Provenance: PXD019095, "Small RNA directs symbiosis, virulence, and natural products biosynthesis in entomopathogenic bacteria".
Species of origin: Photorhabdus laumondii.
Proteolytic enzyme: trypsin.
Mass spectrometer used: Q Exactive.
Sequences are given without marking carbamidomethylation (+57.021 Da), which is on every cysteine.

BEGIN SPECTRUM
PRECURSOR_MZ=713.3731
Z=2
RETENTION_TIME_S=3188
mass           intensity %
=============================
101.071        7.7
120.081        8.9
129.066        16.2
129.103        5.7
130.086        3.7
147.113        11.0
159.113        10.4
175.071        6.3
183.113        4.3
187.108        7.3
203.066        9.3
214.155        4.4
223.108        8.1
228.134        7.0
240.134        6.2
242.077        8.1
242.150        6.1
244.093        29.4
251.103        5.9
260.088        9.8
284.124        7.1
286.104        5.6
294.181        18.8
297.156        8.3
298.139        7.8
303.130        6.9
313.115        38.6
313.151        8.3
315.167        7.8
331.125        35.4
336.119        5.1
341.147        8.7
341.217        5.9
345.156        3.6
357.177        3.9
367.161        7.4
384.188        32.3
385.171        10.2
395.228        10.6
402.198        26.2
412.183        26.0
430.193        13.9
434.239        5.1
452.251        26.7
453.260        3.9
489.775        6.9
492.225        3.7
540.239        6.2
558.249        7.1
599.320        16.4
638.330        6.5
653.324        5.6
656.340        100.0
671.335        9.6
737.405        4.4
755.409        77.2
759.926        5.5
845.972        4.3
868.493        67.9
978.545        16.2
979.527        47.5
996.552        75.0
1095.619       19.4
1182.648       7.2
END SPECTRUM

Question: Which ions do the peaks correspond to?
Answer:
147.11 y1+ +K
294.18 y2+ +F
395.23 y3+ +T
452.25 y4+ +G
599.32 y5+ +F
656.34 y6+ +G
755.41 y7+ +V
868.49 y8+ +L
996.55 y9+ +Q
1095.62 y10+ +V
1182.65 y11+ +S
129.07 b2+ +AG
244.09 b3+ +D
331.13 b4+ +S
430.19 b5+ +V
558.25 b6+ +Q
671.34 b7+ +L
129.10 y1-H2O+
130.09 y1-NH3+
434.24 y4-H2O+
638.33 y6-H2O+
737.41 y7-H2O+
978.55 y9-H2O+
979.53 y9-NH3+
489.78 y9-H2O++
313.12 b4-H2O+
412.18 b5-H2O+
540.24 b6-H2O+
653.32 b7-H2O+
101.07 a2+
303.13 a4+
402.20 a5+
159.11 int(SV-CO)
175.07 int(DS-CO)
187.11 int(SV)
203.07 int(DS)
214.16 int(QL-CO)
228.13 int(VQ)
242.08 int(GDS-H2O)
242.15 int(QL)
260.09 int(GDS)
297.16 int(SVQ-H2O)
315.17 int(SVQ)
341.22 int(VQL)
120.08 imm F
453.26 y4+ isotope

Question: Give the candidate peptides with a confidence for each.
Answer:
  AGDSVQLVGFGTFK [0.99]

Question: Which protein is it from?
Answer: DNA-binding protein HU-alpha (hupA, A0A6L9JV78), residues 38 to 51.